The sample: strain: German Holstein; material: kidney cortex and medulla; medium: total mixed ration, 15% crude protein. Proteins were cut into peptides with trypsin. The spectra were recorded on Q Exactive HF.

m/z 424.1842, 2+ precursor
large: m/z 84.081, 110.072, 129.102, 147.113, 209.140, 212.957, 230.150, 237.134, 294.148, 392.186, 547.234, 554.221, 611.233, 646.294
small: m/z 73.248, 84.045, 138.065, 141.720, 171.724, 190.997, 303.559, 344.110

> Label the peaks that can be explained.
  147.113 y1
  294.148 y2
  611.233 y5
  237.134 b2
  554.221 b5
  129.102 y1-H2O
  230.150 y2-CH4SO
  547.234 y5-CH4SO
  209.140 a2
  392.186 p-CH4SO++
  84.081 immonium K-NH3
  110.072 immonium H

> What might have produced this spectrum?
1. HVSDDM[Oxidation]K	95%

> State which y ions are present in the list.
y1, y2 and y5.